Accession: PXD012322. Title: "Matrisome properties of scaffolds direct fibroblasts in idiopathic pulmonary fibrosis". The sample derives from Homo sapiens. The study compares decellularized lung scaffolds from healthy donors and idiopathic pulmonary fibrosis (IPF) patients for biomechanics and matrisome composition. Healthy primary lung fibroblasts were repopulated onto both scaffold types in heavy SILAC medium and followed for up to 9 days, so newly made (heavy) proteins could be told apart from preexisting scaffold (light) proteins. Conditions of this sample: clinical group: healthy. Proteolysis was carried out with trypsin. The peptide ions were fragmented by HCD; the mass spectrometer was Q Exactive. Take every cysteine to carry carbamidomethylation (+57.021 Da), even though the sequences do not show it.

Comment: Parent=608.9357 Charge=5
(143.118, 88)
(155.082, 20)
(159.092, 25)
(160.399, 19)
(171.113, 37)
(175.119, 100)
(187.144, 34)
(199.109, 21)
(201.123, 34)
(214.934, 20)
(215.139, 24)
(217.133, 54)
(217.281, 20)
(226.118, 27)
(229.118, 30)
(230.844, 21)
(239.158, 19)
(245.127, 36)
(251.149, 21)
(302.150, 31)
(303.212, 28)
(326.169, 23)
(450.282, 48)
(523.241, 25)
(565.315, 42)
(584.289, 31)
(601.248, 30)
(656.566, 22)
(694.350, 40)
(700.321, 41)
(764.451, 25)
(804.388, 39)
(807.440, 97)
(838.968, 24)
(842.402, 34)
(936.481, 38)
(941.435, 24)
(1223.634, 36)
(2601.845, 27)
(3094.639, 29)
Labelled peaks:
175.119,y1 +R
303.212,y2 +K
450.282,y3 +F
565.315,y4 +D
694.350,y5 +E
807.440,y6 +L
936.481,y7 +E
1223.634,y10 +STV
171.113,b2 +GL
217.133,y3-NH3^2
143.118,a2
187.144,int(TL-CO)
199.109,int(PT)
201.123,int(IS)
215.139,int(TL)
229.118,int(LD)
251.149,int(LH)
Plausible peptides: {"GLPPTLLELHLDYNKISTVELEDFKR": 0.90}
Elemental formula: C139H222N34O42
Monoisotopic mass: 3039.6281 Da
Error: +4.6 ppm
Explained intensity: 56%
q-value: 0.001
From protein: Asporin (ASPN, Q9BXN1)
Species: Homo sapiens
Observed mass: 3039.642 Da
Stretches of unproven order: G1-L2, P3-I16, S17-V19